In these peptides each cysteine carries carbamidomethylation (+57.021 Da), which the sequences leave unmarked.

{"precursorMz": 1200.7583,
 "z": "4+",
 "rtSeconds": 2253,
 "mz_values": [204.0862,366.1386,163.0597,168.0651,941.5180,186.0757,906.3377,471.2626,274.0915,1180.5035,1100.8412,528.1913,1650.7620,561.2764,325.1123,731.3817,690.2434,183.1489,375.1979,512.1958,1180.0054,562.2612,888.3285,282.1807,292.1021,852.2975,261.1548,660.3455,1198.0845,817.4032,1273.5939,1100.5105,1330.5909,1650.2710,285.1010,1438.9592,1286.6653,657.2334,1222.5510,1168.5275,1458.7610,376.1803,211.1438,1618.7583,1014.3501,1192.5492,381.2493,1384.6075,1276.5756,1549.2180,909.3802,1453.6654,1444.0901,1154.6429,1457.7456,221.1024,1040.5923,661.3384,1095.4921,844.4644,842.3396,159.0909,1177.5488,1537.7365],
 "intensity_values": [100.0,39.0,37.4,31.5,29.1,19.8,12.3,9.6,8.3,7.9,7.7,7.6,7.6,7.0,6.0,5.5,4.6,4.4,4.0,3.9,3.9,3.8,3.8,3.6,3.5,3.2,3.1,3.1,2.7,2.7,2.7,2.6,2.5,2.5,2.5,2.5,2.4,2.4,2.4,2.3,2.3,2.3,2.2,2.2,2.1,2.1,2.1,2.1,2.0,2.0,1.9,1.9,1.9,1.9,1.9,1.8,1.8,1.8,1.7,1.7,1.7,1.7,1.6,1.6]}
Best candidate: unknown
Observed mass: 4799.004 Da

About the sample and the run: Tissue samples come in paired C and N pieces from nine donors (G2–G10), possibly cancer and adjacent normal tissue. Plasma and RB samples were processed in triplicate with additional pretreatment variants (SMSC, RPR). Proteins were cut into peptides with trypsin. The technique used to fragment the peptides was HCD.